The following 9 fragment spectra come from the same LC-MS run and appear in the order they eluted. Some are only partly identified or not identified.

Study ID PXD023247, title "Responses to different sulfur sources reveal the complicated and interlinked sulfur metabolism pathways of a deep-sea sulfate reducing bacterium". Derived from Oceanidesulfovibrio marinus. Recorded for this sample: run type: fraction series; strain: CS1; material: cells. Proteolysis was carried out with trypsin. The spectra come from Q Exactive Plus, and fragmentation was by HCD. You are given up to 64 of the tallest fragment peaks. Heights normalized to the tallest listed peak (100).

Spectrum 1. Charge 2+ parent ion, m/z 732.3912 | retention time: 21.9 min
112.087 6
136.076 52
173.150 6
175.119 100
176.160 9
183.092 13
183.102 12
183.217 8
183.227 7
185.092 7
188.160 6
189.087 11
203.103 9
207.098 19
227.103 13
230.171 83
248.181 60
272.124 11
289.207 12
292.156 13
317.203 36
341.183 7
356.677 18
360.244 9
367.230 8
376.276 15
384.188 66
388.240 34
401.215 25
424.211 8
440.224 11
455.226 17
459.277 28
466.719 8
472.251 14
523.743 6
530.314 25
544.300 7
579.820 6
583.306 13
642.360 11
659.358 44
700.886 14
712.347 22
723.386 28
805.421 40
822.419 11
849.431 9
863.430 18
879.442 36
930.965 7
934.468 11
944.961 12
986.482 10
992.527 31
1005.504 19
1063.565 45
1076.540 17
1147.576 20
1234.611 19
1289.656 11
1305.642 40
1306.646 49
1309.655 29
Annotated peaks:
y1: 175.119
y3: 401.215
y4: 472.251
y6: 642.360
y7: 805.421
y8: 934.468
y9: 1005.504
y10: 1076.540
y11: 1147.576
b1: 317.203
b2: 388.240
b3: 459.277
b4: 530.314
b5: 659.358
b6: 822.419
b7: 879.442
b8: 992.527
b9: 1063.565
b11: 1289.656
y3-NH3: 384.188
y4-NH3: 455.226
a1: 289.207
a2: 360.244
prec-H2O 2+: 723.386
int PE: 227.103
int AAE: 272.124
imm. R-NH3: 112.087
imm. Y: 136.076
cleaved tag: 230.171
Proposed sequence: (+229.16)-SAAAEYGIAPER, 99%
Error: +4.1 ppm
Matched intensity: 62%
Bonds covered: 10 of 11
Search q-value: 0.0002

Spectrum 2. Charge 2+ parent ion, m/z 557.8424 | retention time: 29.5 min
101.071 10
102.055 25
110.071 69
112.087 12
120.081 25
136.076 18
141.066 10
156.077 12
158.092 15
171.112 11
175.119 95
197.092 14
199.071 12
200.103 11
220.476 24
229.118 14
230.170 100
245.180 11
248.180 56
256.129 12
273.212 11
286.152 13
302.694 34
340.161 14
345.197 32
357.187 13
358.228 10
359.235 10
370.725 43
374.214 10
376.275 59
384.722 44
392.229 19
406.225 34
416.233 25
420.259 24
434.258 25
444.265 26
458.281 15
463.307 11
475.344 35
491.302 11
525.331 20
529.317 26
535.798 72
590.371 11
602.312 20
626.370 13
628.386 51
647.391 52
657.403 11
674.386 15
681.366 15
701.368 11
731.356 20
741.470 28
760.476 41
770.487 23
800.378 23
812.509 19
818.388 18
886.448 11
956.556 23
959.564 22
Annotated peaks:
y1: 175.119
y3: 374.214
y6: 657.403
y7: 770.487
b1: 345.197
b2: 458.281
b3: 529.317
b4: 628.386
b5: 741.470
b6: 812.509
y1-NH3: 158.092
y2-NH3: 286.152
y3-NH3: 357.187
imm. Q: 101.071
imm. R-NH3: 112.087
cleaved tag: 230.170
Proposed sequence: (+229.16)-DLAVIAQR, 99%
Error: -0.6 ppm
Matched intensity: 29%
Bonds covered: 7 of 7
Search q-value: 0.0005

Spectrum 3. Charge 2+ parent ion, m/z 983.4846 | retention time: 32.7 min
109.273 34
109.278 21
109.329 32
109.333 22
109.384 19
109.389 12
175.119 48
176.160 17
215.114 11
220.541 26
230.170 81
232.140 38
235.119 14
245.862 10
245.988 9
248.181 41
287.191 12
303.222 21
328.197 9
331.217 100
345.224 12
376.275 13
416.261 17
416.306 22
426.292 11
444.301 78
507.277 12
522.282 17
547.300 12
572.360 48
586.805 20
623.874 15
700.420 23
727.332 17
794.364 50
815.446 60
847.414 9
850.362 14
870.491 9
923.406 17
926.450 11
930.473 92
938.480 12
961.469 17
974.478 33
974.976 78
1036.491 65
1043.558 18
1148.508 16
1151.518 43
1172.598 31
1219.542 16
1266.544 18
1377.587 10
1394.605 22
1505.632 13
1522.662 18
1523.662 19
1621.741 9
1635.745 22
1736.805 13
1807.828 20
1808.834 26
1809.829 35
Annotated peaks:
y1: 175.119
y2: 232.140
y3: 345.224
y4: 416.261
y5: 547.300
y7: 794.364
y8: 923.406
y9: 1036.491
y10: 1151.518
y11: 1266.544
y12: 1394.605
y13: 1522.662
y14: 1635.745
b1: 331.217
b2: 444.301
b3: 572.360
b4: 700.420
b5: 815.446
b6: 930.473
b7: 1043.558
b8: 1172.598
b12: 1621.741
y2-NH3: 215.114
y3-NH3: 328.197
y12-NH3: 1377.587
y13-NH3: 1505.632
b2-H2O: 426.292
a1: 303.222
a2: 416.306
prec-H2O 2+: 974.478
prec-NH3 2+: 974.976
cleaved tag: 230.170
y13 M+1: 1523.662
Proposed sequence: (+229.16)-TIQQDDIESC(+57.02)MAIGR, 99%
Error: +2.4 ppm
Matched intensity: 67%
Bonds covered: 13 of 14
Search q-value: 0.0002

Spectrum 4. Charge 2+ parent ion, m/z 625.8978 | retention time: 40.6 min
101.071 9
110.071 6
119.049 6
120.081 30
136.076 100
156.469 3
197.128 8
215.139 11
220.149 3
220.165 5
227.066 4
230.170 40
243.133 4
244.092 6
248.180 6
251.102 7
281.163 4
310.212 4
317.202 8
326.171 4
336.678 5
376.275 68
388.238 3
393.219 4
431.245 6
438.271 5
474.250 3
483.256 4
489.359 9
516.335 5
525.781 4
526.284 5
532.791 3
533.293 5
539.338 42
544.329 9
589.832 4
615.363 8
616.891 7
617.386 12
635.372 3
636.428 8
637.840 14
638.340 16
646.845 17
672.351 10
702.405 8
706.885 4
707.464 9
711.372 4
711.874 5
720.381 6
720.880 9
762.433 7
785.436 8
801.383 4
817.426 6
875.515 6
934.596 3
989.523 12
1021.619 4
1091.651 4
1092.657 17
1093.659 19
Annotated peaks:
y1: 376.275
y2: 489.359
y3: 636.428
y4: 707.464
y6: 934.596
b1: 317.202
b2: 431.245
b3: 544.329
b4: 615.363
b5: 762.433
b6: 875.515
a3: 516.335
prec-H2O 2+: 616.891
prec-NH3 2+: 617.386
imm. F: 120.081
cleaved tag: 230.170
Proposed sequence: (+229.16)-SNLAFLK(+229.16), 99%
Error: +0.8 ppm
Matched intensity: 35%
Bonds covered: 6 of 6
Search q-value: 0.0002

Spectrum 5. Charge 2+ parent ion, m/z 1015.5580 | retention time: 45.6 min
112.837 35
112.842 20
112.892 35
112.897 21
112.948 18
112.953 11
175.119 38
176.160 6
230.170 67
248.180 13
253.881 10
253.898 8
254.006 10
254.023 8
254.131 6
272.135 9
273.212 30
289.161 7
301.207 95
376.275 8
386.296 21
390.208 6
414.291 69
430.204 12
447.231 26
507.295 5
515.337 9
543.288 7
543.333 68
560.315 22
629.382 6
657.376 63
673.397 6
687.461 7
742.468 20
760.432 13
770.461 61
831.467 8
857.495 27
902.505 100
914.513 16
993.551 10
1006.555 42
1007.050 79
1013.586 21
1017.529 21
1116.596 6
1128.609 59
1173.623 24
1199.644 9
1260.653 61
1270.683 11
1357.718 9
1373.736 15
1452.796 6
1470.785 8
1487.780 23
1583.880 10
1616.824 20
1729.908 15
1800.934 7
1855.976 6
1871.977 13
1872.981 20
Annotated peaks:
y1: 175.119
y2: 289.161
y3: 390.208
y4: 447.231
y5: 560.315
y6: 673.397
y7: 760.432
y8: 831.467
y9: 902.505
y10: 1017.529
y11: 1116.596
y12: 1173.623
y13: 1260.653
y14: 1373.736
y15: 1487.780
y16: 1616.824
y17: 1729.908
b1: 301.207
b2: 414.291
b3: 543.333
b4: 657.376
b5: 770.461
b6: 857.495
b7: 914.513
b8: 1013.586
b9: 1128.609
b10: 1199.644
b11: 1270.683
b12: 1357.718
b14: 1583.880
y2-NH3: 272.135
y4-NH3: 430.204
y5-NH3: 543.288
b13-H2O: 1452.796
a1: 273.212
a2: 386.296
a3: 515.337
a4: 629.382
a5: 742.468
prec-H2O 2+: 1006.555
prec-NH3 2+: 1007.050
cleaved tag: 230.170
Proposed sequence: (+229.16)-AIENISGVDAASILGTNR, 99%
Error: +0.4 ppm
Matched intensity: 81%
Bonds covered: 17 of 17
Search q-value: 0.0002

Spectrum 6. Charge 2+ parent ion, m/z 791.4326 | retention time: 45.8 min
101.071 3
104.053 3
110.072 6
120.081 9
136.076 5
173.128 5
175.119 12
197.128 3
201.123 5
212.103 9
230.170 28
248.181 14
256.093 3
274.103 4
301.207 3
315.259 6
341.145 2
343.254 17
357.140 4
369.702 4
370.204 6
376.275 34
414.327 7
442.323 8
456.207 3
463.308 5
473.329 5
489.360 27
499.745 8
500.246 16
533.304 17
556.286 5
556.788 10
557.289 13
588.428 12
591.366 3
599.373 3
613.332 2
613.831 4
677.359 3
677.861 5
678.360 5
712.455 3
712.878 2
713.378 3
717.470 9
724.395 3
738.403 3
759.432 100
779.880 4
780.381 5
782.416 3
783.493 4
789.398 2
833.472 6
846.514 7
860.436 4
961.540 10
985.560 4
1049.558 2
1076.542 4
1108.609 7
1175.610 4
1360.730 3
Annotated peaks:
y1: 175.119
y5: 533.304
b1: 343.254
b2: 442.323
b7: 1049.558
y10-CH4SO: 1076.542
y11-CH4SO: 1175.610
b7-CH4SO: 985.560
a1: 315.259
a2: 414.327
prec-CH4SO 2+: 759.432
imm. M: 104.053
cleaved tag: 230.170
Proposed sequence: (+229.16)-LVM(+15.99)LMTDSASIR, 65% / (+229.16)-LVMLM(+15.99)TDSASIR, 25%
The peaks do not settle the modification site.

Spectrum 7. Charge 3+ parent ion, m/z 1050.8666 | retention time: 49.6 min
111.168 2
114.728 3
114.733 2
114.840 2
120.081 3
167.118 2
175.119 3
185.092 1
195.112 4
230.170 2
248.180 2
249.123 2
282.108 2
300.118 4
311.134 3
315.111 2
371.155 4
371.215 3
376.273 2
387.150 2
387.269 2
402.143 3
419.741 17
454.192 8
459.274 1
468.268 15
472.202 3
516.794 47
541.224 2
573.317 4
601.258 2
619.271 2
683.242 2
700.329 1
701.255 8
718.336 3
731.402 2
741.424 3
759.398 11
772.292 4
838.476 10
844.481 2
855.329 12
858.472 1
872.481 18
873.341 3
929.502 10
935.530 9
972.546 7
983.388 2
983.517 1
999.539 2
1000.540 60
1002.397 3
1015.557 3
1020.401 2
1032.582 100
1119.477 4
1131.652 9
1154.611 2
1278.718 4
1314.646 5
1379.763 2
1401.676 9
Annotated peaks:
y1: 175.119
y3: 387.269
y6: 741.424
y6 2+: 371.215
y7: 838.476
y7 2+: 419.741
y8: 935.530
y8 2+: 468.268
y9: 1032.582
y9 2+: 516.794
y10: 1131.652
y11: 1278.718
y12: 1379.763
b2: 459.274
b3: 573.317
b4: 759.398
b5: 872.481
b6: 929.502
b7: 1000.540
b9: 1154.611
b10: 1314.646
b11: 1401.676
y9-NH3: 1015.557
b7-NH3: 983.517
a4: 731.402
a5: 844.481
a7: 972.546
int PP-CO: 167.118
int SP: 185.092
int PP: 195.112
int TF: 249.123
int PSD-H2O: 282.108
int PSD: 300.118
int PGC(+57.02): 315.111
int PSDA: 371.155
int SPSD: 387.150
int PGC(+57.02)S: 402.143
int PSDAT: 472.202
int PSDATF: 619.271
imm. F: 120.081
cleaved tag: 230.170
Proposed sequence: (+229.16)-TQNWIGAPGC(+57.02)SPSDATFVPPPPQEVLR, 99%
Error: -0.9 ppm
Matched intensity: 84%
Bonds covered: 18 of 26
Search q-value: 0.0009

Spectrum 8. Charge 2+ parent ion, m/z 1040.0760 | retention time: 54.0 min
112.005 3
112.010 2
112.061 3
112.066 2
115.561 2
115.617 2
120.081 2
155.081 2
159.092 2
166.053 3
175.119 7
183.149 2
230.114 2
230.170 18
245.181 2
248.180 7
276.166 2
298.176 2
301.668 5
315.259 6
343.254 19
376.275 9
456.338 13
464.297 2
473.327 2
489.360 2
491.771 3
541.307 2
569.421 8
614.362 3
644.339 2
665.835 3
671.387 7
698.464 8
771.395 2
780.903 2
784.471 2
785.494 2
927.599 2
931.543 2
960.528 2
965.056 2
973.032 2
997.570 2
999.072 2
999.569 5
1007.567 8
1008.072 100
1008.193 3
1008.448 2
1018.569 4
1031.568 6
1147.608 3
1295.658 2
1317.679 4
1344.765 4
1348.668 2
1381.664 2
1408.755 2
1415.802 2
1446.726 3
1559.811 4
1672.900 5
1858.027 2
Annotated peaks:
y1: 175.119
y2: 276.166
y5: 614.362
y6: 671.387
y7: 784.471
y8: 931.543
y9: 1018.569
y10: 1147.608
y12: 1381.664
b1: 343.254
b2: 456.338
b3: 569.421
b4: 698.464
b5: 785.494
b10: 1408.755
y12-CH4SO: 1317.679
y13-CH4SO: 1446.726
y14-CH4SO: 1559.811
b7-CH4SO: 997.570
b10-CH4SO: 1344.765
a1: 315.259
prec-CH4SO 2+: 1008.072
imm. F: 120.081
cleaved tag: 230.170
Proposed sequence: (+229.16)-LLLESM(+15.99)ESFLGPIQTR, 99%
Error: +4.3 ppm
Matched intensity: 67%
Bonds covered: 13 of 15
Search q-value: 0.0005

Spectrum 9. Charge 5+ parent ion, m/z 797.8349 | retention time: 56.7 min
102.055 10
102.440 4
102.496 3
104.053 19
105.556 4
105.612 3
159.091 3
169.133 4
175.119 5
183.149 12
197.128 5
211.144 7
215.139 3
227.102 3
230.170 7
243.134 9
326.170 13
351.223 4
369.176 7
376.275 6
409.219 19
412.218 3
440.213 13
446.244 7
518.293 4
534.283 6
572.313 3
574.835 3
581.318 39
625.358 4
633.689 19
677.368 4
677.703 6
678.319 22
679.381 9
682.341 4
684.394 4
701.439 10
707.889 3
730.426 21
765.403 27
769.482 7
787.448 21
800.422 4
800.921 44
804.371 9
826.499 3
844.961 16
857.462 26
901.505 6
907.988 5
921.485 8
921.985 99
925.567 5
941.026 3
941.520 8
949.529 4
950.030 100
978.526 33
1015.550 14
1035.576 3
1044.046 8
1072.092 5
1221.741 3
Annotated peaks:
y1: 175.119
y3: 409.219
y6: 678.319
y7: 1035.576
y7 2+: 518.293
y8 2+: 574.835
y9 2+: 625.358
y11 2+: 730.426
y12 2+: 787.448
y13 2+: 844.961
y14 2+: 901.505
y15 2+: 950.030
y15 3+: 633.689
y16 2+: 1015.550
y16 3+: 677.368
y17 2+: 1072.092
b2: 446.244
b5: 804.371
b6 2+: 581.318
b8 2+: 679.381
b9 2+: 707.889
b10 2+: 765.403
b11 2+: 800.921
b12 2+: 857.462
b13 2+: 921.985
b14 2+: 978.526
b15 2+: 1044.046
y15-H2O 2+: 941.026
y15-NH3 2+: 941.520
b6-H2O 2+: 572.313
int PV-CO: 169.133
int PL-CO: 183.149
int PV: 197.128
int PL: 211.144
int LT: 215.139
int LE: 243.134
int PLD: 326.170
int PVGD: 369.176
int PLDN: 440.213
imm. E: 102.055
imm. M: 104.053
imm. W: 159.091
cleaved tag: 230.170
y16 3+ M+1: 677.703
Proposed sequence: (+229.16)-TDGWDK(+229.16)PVGDALEIMPLDNPLTLK(+229.16)PGDSFR, 99%
Error: +2.7 ppm
Matched intensity: 88%
Bonds covered: 21 of 29
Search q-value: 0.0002